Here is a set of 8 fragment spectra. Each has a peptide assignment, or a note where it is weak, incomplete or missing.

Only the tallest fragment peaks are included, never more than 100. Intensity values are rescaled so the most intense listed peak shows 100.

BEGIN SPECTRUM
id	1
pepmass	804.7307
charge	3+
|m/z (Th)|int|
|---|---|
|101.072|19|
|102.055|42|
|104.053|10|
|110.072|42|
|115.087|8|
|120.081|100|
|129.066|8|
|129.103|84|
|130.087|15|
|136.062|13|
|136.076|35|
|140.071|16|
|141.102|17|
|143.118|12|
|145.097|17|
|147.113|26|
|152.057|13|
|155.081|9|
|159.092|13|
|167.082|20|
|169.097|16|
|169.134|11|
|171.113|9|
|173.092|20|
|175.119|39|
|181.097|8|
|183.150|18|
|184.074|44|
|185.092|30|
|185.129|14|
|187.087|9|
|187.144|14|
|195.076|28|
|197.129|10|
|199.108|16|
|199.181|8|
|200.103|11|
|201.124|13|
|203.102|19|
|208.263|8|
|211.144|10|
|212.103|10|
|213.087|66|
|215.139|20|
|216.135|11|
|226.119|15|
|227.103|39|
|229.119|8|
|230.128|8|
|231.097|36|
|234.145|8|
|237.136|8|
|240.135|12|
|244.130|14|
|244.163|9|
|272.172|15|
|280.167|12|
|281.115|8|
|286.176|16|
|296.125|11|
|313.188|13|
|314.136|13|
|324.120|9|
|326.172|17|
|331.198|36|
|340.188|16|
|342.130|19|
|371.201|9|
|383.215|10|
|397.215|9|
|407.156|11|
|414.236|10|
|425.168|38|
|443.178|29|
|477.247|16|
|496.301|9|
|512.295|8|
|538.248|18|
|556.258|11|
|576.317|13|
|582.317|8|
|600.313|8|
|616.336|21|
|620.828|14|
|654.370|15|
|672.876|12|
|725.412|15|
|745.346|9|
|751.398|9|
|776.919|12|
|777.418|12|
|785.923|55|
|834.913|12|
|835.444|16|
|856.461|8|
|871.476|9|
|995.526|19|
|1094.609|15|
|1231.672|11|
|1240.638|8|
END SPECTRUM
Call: ETETLAVPEIHVEQRPAT(ph)PSK, 99%
Assigned peaks: [(101.072, "immonium Q"), (102.055, "a_1"), (110.072, "immonium H"), (129.103, "y_1-H2O"), (130.087, "y_1-NH3"), (147.113, "y_1"), (203.102, "a_2"), (213.087, "b_2-H2O"), (216.135, "y_2-H2O"), (231.097, "b_2"), (234.145, "y_2"), (286.176, "int TLA"), (313.188, "y_3-H2O"), (326.172, "int VPE"), (331.198, "y_3"), (340.188, "int PEI"), (342.130, "b_3-H2O"), (397.215, "int AVPE"), (414.236, "y_4-H3PO4"), (443.178, "b_4-H2O"), (477.247, "int PEIH"), (538.248, "y_9-H2O²⁺"), (556.258, "b_5-H2O"), (576.317, "int PEIHV"), (616.336, "y_11-H3PO4²⁺"), (672.876, "y_12-H3PO4²⁺"), (785.923, "y_14-H3PO4²⁺"), (834.913, "y_14²⁺"), (995.526, "y_9-H3PO4")]

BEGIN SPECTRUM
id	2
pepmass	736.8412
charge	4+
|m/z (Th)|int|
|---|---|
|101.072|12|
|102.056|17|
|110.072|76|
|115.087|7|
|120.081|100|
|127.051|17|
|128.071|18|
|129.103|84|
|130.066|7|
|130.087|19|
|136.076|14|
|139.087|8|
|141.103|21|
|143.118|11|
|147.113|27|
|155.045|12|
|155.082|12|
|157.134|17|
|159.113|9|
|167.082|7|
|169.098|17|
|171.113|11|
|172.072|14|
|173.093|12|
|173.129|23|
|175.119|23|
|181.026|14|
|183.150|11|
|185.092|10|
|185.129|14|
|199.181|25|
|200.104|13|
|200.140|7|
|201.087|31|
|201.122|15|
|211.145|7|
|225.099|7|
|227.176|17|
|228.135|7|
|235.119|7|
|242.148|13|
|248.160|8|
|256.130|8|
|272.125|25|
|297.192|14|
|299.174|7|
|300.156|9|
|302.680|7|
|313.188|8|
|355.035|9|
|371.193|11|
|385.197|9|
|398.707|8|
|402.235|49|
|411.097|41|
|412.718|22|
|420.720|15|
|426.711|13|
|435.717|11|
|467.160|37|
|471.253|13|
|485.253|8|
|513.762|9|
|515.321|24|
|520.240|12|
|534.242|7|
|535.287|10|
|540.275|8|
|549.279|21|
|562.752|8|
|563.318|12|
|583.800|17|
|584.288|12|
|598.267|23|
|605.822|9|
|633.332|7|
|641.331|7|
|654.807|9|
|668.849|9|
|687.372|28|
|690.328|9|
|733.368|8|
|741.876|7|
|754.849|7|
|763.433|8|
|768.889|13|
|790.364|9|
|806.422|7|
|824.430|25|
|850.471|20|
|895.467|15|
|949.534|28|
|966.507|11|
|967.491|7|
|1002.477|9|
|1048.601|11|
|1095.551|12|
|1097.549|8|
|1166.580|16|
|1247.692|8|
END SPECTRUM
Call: no confident match

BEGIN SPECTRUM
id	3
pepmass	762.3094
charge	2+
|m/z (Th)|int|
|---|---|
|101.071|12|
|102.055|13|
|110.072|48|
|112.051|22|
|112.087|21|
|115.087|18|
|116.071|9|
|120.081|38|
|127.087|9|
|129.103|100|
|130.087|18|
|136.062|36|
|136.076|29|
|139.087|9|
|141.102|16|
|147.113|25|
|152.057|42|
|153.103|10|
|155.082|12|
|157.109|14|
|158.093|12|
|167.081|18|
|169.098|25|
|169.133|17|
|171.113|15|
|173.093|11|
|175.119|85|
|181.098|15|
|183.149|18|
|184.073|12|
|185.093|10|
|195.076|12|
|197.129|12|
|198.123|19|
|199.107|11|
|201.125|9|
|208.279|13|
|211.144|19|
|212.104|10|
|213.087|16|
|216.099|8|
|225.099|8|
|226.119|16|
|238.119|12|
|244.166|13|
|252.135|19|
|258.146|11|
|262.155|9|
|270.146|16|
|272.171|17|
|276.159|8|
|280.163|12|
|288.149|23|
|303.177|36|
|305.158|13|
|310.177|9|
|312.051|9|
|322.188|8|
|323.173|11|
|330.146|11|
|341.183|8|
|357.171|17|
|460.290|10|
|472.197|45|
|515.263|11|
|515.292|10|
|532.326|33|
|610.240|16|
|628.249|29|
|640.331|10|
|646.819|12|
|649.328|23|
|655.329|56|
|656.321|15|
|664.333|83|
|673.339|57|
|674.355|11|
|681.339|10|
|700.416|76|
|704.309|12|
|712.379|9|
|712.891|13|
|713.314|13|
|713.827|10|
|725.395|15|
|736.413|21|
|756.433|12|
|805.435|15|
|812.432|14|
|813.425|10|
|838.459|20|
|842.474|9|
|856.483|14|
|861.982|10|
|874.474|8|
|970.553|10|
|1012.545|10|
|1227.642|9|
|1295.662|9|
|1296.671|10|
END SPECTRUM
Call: RMS(ph)DSS(ph)PAPLFR, 85%; RMS(ph)DS(ph)SPAPLFR, 15%
Assigned peaks for the first candidate: [(112.087, "immonium R-NH3"), (120.081, "immonium F"), (157.109, "y_1-H2O"), (158.093, "y_1-NH3"), (175.119, "y_1"), (288.149, "b_2"), (305.158, "y_2-NH3"), (322.188, "y_2"), (357.171, "b_3-H3PO4"), (472.197, "b_4-H3PO4"), (532.326, "y_4"), (700.416, "y_6")]

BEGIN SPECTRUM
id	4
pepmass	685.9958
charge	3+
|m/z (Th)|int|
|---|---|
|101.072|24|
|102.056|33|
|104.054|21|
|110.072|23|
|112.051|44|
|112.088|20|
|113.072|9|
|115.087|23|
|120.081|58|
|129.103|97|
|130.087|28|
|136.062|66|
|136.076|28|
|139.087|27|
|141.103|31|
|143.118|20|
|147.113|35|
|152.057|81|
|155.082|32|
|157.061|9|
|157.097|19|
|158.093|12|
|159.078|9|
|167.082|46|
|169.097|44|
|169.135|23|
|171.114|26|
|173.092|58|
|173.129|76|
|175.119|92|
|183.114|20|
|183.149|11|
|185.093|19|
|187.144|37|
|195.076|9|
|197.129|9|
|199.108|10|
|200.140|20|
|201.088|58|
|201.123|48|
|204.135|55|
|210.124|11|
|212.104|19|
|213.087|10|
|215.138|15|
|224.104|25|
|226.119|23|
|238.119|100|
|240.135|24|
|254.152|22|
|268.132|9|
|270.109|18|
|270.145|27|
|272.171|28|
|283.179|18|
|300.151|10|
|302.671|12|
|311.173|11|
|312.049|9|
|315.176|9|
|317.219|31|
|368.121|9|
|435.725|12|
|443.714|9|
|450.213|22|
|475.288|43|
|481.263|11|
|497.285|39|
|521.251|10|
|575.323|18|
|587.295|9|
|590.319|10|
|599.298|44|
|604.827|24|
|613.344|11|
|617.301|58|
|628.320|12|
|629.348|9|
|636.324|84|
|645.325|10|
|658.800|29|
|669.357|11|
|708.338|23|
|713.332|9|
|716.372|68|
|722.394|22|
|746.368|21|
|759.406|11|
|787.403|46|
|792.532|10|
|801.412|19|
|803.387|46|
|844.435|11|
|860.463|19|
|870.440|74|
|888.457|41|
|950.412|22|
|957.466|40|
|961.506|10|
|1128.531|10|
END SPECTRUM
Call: RNTASSVATLSS(ph)NPDGTLGK, 75%; RNTASSVAT(ph)LSSNPDGTLGK, 25%
Assigned peaks for the first candidate: [(112.088, "immonium R-NH3"), (129.103, "y_1-H2O"), (130.087, "y_1-NH3"), (147.113, "y_1"), (201.123, "y_4-NH3²⁺"), (204.135, "y_2"), (270.109, "int PDG"), (300.151, "b_6-H2O²⁺"), (317.219, "y_3"), (368.121, "int LSS(ph)"), (435.725, "b_9-H2O²⁺"), (475.288, "y_5"), (590.319, "y_6"), (599.298, "b_6-H2O"), (617.301, "b_6"), (636.324, "b_13-H3PO4²⁺"), (669.357, "y_7-H2O"), (716.372, "b_7"), (759.406, "a_8"), (787.403, "b_8"), (801.412, "y_8"), (844.435, "y_18-H3PO4²⁺"), (860.463, "a_9"), (870.440, "b_9-H2O"), (888.457, "b_9"), (957.466, "y_10-H3PO4")]

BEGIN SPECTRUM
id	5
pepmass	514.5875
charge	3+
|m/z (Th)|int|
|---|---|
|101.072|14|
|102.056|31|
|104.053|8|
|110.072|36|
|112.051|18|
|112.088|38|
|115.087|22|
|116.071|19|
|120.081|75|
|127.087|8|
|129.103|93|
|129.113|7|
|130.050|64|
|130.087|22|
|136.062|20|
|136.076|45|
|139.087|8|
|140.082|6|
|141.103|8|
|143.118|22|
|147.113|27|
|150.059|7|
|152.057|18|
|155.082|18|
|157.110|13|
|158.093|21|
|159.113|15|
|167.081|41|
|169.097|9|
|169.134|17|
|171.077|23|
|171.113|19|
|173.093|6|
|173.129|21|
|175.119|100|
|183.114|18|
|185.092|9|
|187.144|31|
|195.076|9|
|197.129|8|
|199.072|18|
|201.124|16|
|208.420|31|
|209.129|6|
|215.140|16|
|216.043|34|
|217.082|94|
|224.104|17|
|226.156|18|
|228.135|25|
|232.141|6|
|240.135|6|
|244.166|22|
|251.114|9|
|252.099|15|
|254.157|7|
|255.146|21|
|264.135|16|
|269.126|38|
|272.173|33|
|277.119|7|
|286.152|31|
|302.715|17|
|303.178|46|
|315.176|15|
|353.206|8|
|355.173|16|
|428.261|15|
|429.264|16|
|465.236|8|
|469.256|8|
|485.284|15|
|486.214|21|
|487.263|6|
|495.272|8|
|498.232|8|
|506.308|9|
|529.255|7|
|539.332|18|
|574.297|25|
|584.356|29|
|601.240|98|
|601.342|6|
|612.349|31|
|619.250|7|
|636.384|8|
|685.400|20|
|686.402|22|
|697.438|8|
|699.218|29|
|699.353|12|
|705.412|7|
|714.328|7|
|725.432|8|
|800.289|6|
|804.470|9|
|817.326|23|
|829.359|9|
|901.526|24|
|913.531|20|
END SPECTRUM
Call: ASRPTVLY(ph)SNTPR, 95%
Assigned peaks: [(112.088, "immonium R-NH3"), (129.113, "immonium R"), (136.076, "immonium Y"), (157.110, "y_1-H2O"), (158.093, "b_3²⁺"), (175.119, "y_1"), (216.043, "immonium Y(ph)"), (254.157, "y_2-H2O"), (255.146, "y_2-NH3"), (272.173, "y_2"), (315.176, "b_3"), (469.256, "y_4-H2O"), (487.263, "y_4"), (495.272, "b_5-H2O"), (574.297, "y_5"), (584.356, "a_6"), (612.349, "b_6"), (697.438, "a_7"), (725.432, "b_7"), (817.326, "y_6")]

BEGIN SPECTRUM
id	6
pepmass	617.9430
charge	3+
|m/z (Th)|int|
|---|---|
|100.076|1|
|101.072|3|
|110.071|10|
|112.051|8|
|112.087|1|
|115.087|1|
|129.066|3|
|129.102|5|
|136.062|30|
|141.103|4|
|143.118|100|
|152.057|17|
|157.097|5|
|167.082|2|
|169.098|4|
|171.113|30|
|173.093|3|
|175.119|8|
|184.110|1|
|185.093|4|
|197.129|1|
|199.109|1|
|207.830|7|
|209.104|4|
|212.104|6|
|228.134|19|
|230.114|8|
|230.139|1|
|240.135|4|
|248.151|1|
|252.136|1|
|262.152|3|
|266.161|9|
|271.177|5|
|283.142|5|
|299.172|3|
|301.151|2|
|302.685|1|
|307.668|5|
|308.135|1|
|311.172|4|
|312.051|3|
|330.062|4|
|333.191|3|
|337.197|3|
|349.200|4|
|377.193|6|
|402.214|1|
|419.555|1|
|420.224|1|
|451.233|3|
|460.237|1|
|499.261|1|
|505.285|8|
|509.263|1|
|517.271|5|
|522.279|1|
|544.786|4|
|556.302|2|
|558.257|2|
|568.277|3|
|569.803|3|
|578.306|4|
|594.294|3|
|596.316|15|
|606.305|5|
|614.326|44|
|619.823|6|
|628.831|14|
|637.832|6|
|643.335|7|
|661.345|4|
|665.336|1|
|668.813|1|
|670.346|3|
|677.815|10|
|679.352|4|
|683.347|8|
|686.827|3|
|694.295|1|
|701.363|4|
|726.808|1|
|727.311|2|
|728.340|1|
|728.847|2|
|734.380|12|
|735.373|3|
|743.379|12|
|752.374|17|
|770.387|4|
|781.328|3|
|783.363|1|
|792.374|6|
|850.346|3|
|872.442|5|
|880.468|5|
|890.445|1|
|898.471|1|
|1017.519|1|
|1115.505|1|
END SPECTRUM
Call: AVGAT(ph)PAAHKSS(ph)PPSASR, 55%; AVGATPAAHKS(ph)S(ph)PPSASR, 30%; AVGAT(ph)PAAHKS(ph)SPPSASR, 10%
Assigned peaks for the first candidate: [(101.072, "int GA-CO"), (110.071, "immonium H"), (112.087, "immonium R-NH3"), (129.066, "int GA"), (129.102, "int VG-CO"), (141.103, "int PA-CO"), (143.118, "a_2"), (157.097, "int VG"), (167.082, "int PS-H2O"), (169.098, "int PA"), (171.113, "b_2"), (175.119, "y_1"), (185.093, "int PS"), (209.104, "int AH"), (228.134, "b_3"), (240.135, "int PAA"), (262.152, "y_2"), (266.161, "int HK"), (271.177, "a_4"), (299.172, "b_4"), (307.668, "y_6²⁺"), (333.191, "y_3"), (337.197, "int AHK"), (377.193, "int PAAH"), (402.214, "y_4-H2O"), (420.224, "y_4"), (499.261, "y_5-H2O"), (505.285, "int PAAHK"), (517.271, "y_5"), (558.257, "y_10-H2O²⁺"), (596.316, "y_6-H2O"), (614.326, "y_6"), (637.832, "y_13-H3PO4²⁺"), (677.815, "y_13-H2O²⁺"), (683.347, "y_7-H3PO4"), (686.827, "y_13²⁺"), (728.340, "y_14-H3PO4²⁺"), (728.847, "y_14-H3PO4²⁺ 13C"), (770.387, "y_8-H3PO4"), (781.328, "y_7"), (792.374, "y_16-H3PO4²⁺"), (850.346, "y_8-H2O"), (898.471, "y_9-H3PO4"), (1115.505, "y_10-H2O")]

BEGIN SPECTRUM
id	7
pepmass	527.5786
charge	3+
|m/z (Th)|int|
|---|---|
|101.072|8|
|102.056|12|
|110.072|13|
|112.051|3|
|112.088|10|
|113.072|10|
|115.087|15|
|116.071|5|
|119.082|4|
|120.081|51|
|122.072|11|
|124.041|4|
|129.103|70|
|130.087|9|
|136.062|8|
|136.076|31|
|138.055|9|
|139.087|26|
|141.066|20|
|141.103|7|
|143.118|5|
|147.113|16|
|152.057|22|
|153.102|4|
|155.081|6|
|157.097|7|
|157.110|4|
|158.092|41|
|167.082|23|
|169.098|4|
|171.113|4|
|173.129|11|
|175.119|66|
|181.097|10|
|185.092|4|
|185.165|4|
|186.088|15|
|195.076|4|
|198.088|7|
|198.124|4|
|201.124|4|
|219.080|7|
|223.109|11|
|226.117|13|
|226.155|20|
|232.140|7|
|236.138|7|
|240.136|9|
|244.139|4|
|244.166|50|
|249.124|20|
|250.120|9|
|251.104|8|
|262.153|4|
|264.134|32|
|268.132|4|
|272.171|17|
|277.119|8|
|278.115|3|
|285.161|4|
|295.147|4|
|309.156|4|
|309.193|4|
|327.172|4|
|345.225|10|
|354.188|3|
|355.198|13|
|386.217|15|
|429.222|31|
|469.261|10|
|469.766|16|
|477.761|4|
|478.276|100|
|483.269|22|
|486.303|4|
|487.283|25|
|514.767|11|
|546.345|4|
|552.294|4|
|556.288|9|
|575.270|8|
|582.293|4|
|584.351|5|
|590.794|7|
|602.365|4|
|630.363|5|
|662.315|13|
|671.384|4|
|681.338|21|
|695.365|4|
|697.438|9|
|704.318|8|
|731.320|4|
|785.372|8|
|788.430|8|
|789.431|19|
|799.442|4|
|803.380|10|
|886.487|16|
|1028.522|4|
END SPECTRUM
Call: NAVST(ph)PKVESDEPK, 85%; NAVS(ph)TPKVESDEPK, 10%
Assigned peaks for the first candidate: [(102.056, "immonium E"), (129.103, "y_1-H2O"), (130.087, "y_1-NH3"), (147.113, "y_1"), (158.092, "a_2"), (186.088, "b_2"), (226.155, "y_2-H2O"), (244.166, "y_2"), (268.132, "b_3-NH3"), (285.161, "b_3"), (355.198, "y_3-H2O"), (514.767, "y_9²⁺"), (556.288, "y_10-H3PO4²⁺"), (575.270, "y_5"), (704.318, "y_6"), (785.372, "y_7-H2O"), (803.380, "y_7"), (1028.522, "y_9")]

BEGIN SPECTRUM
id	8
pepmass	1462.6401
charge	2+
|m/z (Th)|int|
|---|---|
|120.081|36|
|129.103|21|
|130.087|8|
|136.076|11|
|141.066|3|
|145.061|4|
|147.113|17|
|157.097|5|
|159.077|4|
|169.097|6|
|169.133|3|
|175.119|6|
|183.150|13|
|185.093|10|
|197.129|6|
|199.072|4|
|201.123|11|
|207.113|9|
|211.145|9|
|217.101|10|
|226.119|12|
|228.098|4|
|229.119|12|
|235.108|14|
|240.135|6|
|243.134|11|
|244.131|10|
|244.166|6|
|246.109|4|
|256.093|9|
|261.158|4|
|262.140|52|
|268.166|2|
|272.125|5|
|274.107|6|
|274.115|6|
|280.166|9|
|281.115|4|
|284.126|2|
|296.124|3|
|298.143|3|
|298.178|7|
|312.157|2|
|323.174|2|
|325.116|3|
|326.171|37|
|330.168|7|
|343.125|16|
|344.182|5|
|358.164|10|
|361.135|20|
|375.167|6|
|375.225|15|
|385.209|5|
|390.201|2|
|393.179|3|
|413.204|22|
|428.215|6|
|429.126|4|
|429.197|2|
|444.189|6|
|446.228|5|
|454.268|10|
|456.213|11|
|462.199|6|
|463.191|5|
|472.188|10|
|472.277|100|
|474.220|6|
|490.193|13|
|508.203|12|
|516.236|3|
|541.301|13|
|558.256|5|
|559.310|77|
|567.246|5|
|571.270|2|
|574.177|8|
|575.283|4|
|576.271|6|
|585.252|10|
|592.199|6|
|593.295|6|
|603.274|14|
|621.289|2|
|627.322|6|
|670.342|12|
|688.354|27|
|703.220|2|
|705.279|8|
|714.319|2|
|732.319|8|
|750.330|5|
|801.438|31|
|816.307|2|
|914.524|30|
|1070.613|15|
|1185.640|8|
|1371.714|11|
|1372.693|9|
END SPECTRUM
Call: no reliable match

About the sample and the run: Sample from Neurospora crassa. The mass spectrometer was Q Exactive.